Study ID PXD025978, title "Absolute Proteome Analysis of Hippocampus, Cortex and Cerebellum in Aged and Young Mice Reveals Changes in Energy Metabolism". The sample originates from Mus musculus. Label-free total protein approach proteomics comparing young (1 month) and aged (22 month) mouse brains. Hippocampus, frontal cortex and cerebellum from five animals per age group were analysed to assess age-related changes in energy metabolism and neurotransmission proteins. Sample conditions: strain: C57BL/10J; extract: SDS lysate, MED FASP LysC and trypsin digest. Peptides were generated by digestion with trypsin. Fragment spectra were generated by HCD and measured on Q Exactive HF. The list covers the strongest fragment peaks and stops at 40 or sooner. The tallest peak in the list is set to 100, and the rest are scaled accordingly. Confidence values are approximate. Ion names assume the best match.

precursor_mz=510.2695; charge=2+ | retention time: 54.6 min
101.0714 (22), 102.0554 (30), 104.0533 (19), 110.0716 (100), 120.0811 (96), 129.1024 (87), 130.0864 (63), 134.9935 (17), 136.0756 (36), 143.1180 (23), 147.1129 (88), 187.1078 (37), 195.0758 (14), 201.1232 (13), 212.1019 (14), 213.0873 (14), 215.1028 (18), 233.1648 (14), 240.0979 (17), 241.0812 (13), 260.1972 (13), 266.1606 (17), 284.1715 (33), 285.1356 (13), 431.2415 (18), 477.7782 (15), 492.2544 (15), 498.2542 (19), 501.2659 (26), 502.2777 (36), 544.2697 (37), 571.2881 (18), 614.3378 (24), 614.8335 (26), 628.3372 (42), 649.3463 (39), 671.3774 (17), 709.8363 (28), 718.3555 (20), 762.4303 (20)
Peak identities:
147.1129	y1 +K
284.1715	y2 +H
431.2415	y3 +F
502.2777	y4 +A
649.3463	y5 +F
762.4303	y6 +L
129.1024	y1-18
130.0864	y1-17
266.1606	y2-18
240.0979	b2-18
241.0812	b2-17
571.2881	b5-18
718.3555	b6-18
101.0714	a1
501.2659	parent-18^2
285.1356	internal FH
102.0554	immonium E
110.0716	immonium H
120.0811	immonium F
Call: QELFAFHK
Certainty: 0.99
Modified residues: none | Elemental formula: C49H70N12O12 | Monoisotopic mass: 1018.5236 Da | Precursor error: +0.8 ppm | Source protein: Lethal(2) giant larvae protein homolog 1 (Llgl1, Q80Y17) | Organism: Mus musculus | Precursor neutral mass: 1018.524 Da | Residues the ladder does not order: Q1-E2